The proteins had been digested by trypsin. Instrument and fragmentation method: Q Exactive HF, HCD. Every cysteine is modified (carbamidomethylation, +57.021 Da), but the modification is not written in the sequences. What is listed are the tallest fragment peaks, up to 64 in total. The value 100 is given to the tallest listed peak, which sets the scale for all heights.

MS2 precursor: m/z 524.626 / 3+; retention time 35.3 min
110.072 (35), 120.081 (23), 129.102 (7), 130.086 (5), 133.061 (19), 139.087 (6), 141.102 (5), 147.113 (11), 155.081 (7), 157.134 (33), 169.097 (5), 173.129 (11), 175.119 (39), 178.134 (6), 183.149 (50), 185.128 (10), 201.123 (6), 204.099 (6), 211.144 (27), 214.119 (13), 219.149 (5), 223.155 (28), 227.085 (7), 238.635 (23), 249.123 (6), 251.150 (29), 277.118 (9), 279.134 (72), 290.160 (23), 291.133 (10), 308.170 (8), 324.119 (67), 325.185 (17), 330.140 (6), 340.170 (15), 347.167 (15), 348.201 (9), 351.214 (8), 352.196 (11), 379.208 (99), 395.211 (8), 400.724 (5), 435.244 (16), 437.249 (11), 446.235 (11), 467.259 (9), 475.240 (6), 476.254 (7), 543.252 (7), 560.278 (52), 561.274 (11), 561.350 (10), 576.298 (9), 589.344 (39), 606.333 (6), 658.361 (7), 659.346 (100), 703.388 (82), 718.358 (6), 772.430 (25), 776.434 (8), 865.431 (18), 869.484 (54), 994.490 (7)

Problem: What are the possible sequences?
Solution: HIGAPLNPIVNVGDR (confidence 99%)

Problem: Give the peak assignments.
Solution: imm(H) (110.072), internal AP-CO (141.102), internal AP (169.097), y(1) (175.119), internal PL-CO (183.149), internal PL (211.144), internal VN (214.119), a(2) (223.155), b(5)++ (238.635), b(2) (251.150), b(3)-H2O (290.160), b(3) (308.170), internal PLN (325.185), y(3)-NH3 (330.140), y(3) (347.167), a(4) (351.214), b(7)++ (352.196), b(4) (379.208), b(8)++ (400.724), y(8)++ (435.244), y(4) (446.235), y(5)-NH3 (543.252), y(5) (560.278), a(6) (561.350), b(6) (589.344), y(6) (659.346), b(7) (703.388), y(7) (772.430), y(8) (869.484)

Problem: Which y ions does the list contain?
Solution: y1, y3, y4, y5, y6, y7 and y8.

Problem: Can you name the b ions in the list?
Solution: b2, b3, b4, b5, b6, b7 and b8.

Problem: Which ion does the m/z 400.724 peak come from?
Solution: The m/z 400.724 peak is b(8)++, meaning the first 8 residues (HIGAPLNP), charge 2+.